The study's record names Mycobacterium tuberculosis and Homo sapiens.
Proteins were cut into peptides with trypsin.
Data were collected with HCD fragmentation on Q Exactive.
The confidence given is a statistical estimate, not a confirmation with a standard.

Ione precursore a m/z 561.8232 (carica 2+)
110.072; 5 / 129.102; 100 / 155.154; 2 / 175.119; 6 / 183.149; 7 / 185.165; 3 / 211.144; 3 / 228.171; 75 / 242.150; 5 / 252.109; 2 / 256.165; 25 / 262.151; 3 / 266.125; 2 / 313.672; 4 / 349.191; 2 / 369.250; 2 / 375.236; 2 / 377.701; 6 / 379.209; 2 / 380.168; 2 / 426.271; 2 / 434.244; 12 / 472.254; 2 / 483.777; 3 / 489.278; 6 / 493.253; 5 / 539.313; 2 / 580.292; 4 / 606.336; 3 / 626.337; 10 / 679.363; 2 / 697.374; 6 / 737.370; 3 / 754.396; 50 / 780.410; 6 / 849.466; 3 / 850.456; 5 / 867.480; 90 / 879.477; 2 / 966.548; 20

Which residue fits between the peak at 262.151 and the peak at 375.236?
Peak-to-peak difference 113.085; matches leucine or isoleucine (L/I), residue mass 113.084.

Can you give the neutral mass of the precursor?
1121.632 Da. Working: subtract the proton mass 1.00728 from the m/z, then multiply by 2.

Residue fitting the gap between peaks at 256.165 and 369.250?
Observed difference: 113.085. Matching residue: leucine or isoleucine (L/I). Residue mass: 113.084.

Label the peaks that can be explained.
y1 +R: 175.119
y2 +S: 262.151
y3 +L: 375.236
y4 +N: 489.278
y5 +H: 626.337
y5^2: 313.672
y6 +A: 697.374
y6^2: 349.191
y7 +G: 754.396
y7^2: 377.701
y8 +L: 867.480
y8^2: 434.244
y9 +V: 966.548
y9^2: 483.777
b2 +[+57.0215]-VV: 256.165
b3 +L: 369.250
b4 +G: 426.271
y4-NH3: 472.254
y6-H2O: 679.363
y7-NH3: 737.370
y8-H2O: 849.466
y8-NH3: 850.456
a1: 129.102
a2: 228.171
int LGA: 242.150
int HN: 252.109
int GAH: 266.125
int LGAH: 379.209
int GAHN: 380.168
H immonium: 110.072

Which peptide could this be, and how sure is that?
[+57.0215]-VVLGAHNLSR [fairly high]